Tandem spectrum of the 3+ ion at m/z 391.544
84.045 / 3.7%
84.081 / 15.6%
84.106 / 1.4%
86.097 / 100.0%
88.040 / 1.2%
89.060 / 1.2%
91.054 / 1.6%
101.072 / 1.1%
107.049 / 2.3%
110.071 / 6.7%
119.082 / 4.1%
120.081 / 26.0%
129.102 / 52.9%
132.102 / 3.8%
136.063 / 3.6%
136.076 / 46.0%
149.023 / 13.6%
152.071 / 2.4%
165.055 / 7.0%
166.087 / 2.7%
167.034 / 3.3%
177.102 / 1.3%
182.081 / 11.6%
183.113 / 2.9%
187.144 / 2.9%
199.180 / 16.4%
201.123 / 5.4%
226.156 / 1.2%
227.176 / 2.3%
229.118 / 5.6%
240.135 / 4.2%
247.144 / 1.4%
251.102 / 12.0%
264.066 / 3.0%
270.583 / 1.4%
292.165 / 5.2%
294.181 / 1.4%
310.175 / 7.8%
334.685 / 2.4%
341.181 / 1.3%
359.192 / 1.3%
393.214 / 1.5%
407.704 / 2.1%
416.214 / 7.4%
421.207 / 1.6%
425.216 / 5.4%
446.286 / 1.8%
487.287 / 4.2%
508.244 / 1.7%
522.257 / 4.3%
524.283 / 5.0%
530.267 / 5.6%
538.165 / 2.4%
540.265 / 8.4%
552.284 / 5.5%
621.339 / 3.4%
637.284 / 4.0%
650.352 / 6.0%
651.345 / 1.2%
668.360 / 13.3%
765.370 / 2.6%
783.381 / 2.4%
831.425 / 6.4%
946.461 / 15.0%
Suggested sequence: LLDYKTEKY
Reliability: 99%
Alternative assignments: n/a
Mods: none
Elemental formula: C55H85N11O17
Calculated monoisotopic mass: 1171.6125 Da
Share of listed intensity explained: 60%
Backbone bonds with an ion: 7 of 8
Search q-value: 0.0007
Protein's organism: Homo sapiens
Residues whose order the peaks leave open: T6-E7
Interpreted peaks: y1 (182.08); y2 (310.18); y4 (540.27); y5 (668.36); y5^2 (334.69); y6 (831.43); y6^2 (416.21); y7 (946.46); y8^2 (530.27); b2 (227.18); y2-H2O (292.17); y3-H2O (421.21); y4-H2O (522.26); y5-H2O (650.35); y5-NH3 (651.35); y6-NH3^2 (407.70); b6-NH3^2 (359.19); a2 (199.18); internal LD-CO (201.12); internal LD (229.12); internal YKT (393.21); internal KTEK (487.29); imm(E-H2O) (84.05); imm(K-NH3) (84.08); imm(L/I) (86.10); imm(D) (88.04); imm(Y) (136.08)

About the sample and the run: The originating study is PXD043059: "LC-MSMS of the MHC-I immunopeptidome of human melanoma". Organism(s): Homo sapiens. Recorded for this sample: extract: MHC class I immunoprecipitated peptides. No protease step here; the peptides were measured undigested. MS/MS acquired on orbitrap.